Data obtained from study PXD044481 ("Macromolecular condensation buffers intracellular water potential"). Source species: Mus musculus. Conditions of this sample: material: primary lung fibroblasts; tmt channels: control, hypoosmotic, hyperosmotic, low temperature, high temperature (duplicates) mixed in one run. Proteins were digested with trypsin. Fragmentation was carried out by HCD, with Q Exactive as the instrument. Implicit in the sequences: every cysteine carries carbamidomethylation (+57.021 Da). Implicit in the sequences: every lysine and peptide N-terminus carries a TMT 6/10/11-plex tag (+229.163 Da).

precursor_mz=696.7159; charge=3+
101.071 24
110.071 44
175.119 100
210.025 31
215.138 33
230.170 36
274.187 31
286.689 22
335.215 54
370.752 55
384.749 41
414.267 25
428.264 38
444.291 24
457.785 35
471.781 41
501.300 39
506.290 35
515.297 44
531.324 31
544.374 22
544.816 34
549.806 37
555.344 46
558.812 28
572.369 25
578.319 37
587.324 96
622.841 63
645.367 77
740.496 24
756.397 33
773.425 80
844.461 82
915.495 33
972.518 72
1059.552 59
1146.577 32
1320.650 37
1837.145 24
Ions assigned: 175.119 = y1 | 587.324 = b10^2 | 844.461 = y8 | 773.425 = y7 | 645.367 = y6 | 972.518 = y10 | 622.841 = b11^2 | 1059.552 = y11 | 335.215 = b4^2 | 555.344 = b3-NH3 | 515.297 = b8^2 | 471.781 = b7^2 | 384.749 = b5^2 | 428.264 = b6^2 | 1320.650 = y14 | 578.319 = b10-H2O^2 | 549.806 = b9-H2O^2 | 230.170 = whole tag | 506.290 = b8-H2O^2 | 756.397 = y7-NH3 | 915.495 = y9 | 1146.577 = y12 | 531.324 = y5 | 274.187 = y2 | 558.812 = b9^2 | 572.369 = b3 | 444.291 = y4 | 101.071 = immonium Q | 286.689 = b3^2 | 544.374 = a3
Proposed peptide: RSVPVSSSSGAAQNSGIVR
Confidence: very strong, 99%
Not ruled out: none
Formula: C83[13C]4H151N28[15N]O30 | Mass error: -1.3 ppm | Intensity explained: 80% | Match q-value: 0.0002 | Protein match: Protein NEDD1 (Nedd1, P33215)